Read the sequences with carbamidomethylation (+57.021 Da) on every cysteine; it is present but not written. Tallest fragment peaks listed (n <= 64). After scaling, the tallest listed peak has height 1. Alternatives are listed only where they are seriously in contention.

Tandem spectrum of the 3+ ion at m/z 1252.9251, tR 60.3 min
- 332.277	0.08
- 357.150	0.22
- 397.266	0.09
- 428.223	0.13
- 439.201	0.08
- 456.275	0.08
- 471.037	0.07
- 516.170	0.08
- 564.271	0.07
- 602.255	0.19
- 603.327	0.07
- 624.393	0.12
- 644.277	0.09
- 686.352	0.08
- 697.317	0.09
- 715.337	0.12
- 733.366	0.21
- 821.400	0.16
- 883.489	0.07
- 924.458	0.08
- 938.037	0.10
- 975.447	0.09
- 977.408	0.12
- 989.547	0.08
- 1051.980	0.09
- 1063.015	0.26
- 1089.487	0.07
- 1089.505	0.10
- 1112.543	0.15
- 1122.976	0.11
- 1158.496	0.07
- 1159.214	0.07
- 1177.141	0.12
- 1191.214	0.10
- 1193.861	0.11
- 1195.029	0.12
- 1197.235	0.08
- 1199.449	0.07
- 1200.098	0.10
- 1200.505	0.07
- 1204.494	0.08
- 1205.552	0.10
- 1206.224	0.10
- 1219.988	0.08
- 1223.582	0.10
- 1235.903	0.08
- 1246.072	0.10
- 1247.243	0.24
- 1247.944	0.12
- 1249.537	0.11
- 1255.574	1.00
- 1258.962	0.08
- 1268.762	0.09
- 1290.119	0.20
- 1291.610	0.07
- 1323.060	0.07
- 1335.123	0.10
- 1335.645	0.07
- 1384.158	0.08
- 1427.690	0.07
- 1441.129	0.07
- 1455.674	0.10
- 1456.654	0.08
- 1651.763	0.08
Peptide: NGGQVYLDGANMNAQVGLCRPGDYGSDVSHLNLHK - about even, 60%; alternatively anything else - about even, 40%
Neutral mass: 3755.753 Da
Assigned peaks: y5 (624.393); y19 2+ (1063.015); y20 2+ (1112.543); y27 2+ (1455.674); b4 (357.150); b10 (975.447); b11 (1089.505); b5-NH3 (439.201); b6-NH3 (602.255); b7-NH3 (715.337); precursor-NH3 3+ (1247.243)

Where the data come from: The sample was obtained from Adineta vaga. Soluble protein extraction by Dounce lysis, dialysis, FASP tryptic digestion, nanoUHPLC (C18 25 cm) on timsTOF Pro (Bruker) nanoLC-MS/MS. The sample: material: whole animal soluble protein extract. The proteins underwent trypsin digestion. Mass spectrometer used: timsTOF Pro.